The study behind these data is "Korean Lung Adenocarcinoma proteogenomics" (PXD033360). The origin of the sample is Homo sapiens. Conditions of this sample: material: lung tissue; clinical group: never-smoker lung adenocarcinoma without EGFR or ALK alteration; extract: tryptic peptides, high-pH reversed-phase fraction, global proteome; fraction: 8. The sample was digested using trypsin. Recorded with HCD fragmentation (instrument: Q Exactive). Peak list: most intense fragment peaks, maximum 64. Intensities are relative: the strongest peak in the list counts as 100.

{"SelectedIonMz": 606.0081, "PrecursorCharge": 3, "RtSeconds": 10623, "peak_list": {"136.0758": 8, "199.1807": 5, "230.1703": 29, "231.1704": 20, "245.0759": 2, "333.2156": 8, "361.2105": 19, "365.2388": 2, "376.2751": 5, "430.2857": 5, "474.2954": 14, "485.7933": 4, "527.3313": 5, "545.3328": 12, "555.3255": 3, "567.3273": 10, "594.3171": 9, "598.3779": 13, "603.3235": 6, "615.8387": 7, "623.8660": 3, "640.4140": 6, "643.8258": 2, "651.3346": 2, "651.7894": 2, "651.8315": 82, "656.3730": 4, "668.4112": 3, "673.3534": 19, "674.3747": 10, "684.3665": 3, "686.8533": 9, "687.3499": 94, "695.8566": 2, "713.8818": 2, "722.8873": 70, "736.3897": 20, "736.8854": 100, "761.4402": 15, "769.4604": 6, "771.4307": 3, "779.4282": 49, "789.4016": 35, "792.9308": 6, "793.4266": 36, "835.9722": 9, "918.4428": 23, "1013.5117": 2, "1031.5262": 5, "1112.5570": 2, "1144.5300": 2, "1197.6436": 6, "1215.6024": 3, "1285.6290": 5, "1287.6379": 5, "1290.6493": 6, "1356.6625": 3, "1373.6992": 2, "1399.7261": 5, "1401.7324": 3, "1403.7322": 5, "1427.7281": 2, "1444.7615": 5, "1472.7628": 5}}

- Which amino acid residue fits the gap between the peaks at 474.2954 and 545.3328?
  The residue matching the gap of 71.0374 is alanine (A), residue mass 71.0371.

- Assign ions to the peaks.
  y2 +LV (231.1704), b1 +(+229.16)-M (361.2105), b2 +L (474.2954), b3 +A (545.3328), b4 +E (674.3747), b5 +D (789.4016), b6 +E (918.4428), b7 +L (1031.5262), b8^2 +R (594.3171), b9^2 +D (651.8315), b10 +A (1373.6992), b10^2 (687.3499), b11 +V (1472.7628), b11^2 (736.8854), b12^2 +L (793.4266), b7-H2O (1013.5117), b9-NH3 (1285.6290), b10-NH3 (1356.6625), a1 (333.2156), a11 (1444.7615), internal-ED (245.0759), whole tag (230.1703)

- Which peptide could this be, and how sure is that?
  (+229.16)-MLAEDELRDAVLLV
Conf.: 99%
Lower-ranked matches: -

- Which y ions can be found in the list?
  y2.

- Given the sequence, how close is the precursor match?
  The error is +0.5 ppm, given a calculated m/z of 606.0078.

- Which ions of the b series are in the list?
  b1, b2, b3, b4, b5, b6, b7, b8, b9, b10, b11 and b12.